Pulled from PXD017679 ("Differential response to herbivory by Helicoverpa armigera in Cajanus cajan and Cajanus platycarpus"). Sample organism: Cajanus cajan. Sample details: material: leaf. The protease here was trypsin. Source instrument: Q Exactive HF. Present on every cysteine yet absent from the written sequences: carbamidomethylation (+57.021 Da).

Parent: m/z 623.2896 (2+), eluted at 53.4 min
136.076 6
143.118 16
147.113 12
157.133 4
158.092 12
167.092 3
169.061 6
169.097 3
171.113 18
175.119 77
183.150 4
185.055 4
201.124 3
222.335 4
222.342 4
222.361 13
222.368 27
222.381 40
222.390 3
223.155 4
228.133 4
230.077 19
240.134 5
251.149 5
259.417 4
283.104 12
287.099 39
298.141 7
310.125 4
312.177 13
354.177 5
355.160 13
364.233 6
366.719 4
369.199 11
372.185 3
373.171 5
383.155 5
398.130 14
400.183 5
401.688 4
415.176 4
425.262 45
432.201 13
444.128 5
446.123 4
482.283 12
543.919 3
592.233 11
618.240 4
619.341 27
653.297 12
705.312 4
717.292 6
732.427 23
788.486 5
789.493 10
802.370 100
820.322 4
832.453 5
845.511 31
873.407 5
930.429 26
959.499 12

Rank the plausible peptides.
  DSLGAPLCPCR - 99%

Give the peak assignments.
[(158.092, "y1-NH3"), (175.119, "y1"), (185.055, "b2-H2O"), (298.141, "b3-H2O"), (355.160, "b4-H2O"), (373.171, "b4"), (401.688, "y6^2"), (415.176, "y3-NH3"), (432.201, "y3"), (592.233, "y4"), (705.312, "y5"), (802.370, "y6"), (873.407, "y7"), (930.429, "y8")]